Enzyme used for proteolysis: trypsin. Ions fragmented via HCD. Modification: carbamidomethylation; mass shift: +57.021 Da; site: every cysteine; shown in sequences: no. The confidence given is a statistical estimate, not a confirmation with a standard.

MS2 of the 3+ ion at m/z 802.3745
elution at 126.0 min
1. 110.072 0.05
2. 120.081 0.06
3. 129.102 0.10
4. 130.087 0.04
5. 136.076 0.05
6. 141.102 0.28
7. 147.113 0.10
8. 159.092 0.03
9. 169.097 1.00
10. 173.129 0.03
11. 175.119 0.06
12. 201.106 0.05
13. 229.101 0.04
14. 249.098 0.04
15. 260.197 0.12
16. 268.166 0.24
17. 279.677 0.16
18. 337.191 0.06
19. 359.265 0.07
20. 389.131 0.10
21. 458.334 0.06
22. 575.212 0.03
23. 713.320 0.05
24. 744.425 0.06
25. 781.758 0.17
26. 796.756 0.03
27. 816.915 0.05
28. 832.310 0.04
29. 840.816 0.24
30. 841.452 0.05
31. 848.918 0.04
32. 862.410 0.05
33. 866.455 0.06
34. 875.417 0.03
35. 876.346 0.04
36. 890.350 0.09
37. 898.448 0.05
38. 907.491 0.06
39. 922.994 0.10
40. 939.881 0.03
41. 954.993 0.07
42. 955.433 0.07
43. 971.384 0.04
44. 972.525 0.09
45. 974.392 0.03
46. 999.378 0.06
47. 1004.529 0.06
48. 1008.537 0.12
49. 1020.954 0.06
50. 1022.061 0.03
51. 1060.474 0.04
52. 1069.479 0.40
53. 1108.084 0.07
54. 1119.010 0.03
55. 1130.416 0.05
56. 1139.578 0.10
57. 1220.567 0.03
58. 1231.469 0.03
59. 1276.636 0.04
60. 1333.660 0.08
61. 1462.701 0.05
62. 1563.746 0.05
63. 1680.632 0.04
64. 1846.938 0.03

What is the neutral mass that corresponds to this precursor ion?
By the relation M = (m/z − 1.00728) × 3, M is 2404.102 Da.

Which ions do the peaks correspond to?
y1 at 147.113, y2 at 260.197, y3 at 359.265, y4 at 458.334, y7 at 744.425, y8 at 907.491, y9 at 1008.537, y10 at 1139.578, y11 at 1276.636, y12 at 1333.660, y13 at 1462.701, y14 at 1563.746, y15++ at 875.417, y16++ at 955.433, y17++ at 1020.954, y18++ at 1069.479, y18+++ at 713.320, y19++ at 1119.010, b2 at 169.097, b3 at 268.166, b17++ at 974.392, y1-H2O at 129.102, y1-NH3 at 130.087, y18-H2O++ at 1060.474, a2 at 141.102, int PM-CO at 201.106, int PM at 229.101, int PMC at 389.131, int PMCW at 575.212, imm H at 110.072, imm Y at 136.076, imm W at 159.092

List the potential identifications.
PAVPMCWTEGHMTYGNDVVLK (prob. 0.99)